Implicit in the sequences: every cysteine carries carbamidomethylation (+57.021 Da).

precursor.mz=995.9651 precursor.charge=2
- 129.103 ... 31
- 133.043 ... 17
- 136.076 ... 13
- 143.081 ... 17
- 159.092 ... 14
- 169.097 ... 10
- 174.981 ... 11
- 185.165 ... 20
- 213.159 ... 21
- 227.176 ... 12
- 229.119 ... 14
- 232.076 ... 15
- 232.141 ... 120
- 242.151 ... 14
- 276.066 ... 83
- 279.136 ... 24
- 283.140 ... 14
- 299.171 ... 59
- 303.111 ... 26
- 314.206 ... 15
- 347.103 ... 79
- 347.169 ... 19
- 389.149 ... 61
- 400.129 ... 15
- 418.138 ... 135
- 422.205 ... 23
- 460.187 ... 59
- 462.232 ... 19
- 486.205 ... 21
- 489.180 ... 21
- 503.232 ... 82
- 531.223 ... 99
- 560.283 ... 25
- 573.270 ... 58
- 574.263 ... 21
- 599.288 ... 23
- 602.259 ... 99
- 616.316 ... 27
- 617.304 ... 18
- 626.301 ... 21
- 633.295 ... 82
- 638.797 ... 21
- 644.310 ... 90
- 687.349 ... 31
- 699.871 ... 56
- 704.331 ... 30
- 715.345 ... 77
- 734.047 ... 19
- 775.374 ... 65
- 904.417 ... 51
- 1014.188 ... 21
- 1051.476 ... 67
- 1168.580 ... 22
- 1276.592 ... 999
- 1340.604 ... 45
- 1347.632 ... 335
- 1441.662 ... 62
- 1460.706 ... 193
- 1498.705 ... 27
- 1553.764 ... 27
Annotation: 232.141 y_2 +GR, 347.169 y_3 +D, 617.304 y_6 +NGV, 704.331 y_7 +S, 775.374 y_8 +A, 904.417 y_9 +E, 1051.476 y_10 +F, 1276.592 y_12 +PQ, 638.797 y_12++, 1347.632 y_13 +A, 1460.706 y_14 +L, 143.081 b_2 +AA, 303.111 b_3 +C, 418.138 b_4 +D, 531.223 b_5 +I, 644.310 b_6 +L, 715.345 b_7 +A, 599.288 y_6-H2O, 400.129 b_4-H2O, 626.301 b_6-H2O, 503.232 a_5, 616.316 a_6, 687.349 a_7, 169.097 int AP, 227.176 int IL, 229.119 int DI, 232.076 int AC, 276.066 int CD, 347.103 int ACD, 389.149 int CDI, 460.187 int ACDI, 573.270 int PQFEA, 133.043 immonium C(cam)
Candidates, best first:
- AACDILAPQFEASNGVDGR (99%)
Modifications: only the fixed ones | Theoretical neutral mass: 1989.9214 Da | Intensity explained: 78% | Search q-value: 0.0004 | Order not shown by the fragments: P8-Q9, N14-V16, G18-R19

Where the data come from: For digestion, trypsin was used. Spectra were acquired by HCD fragmentation; the instrument was Q Exactive.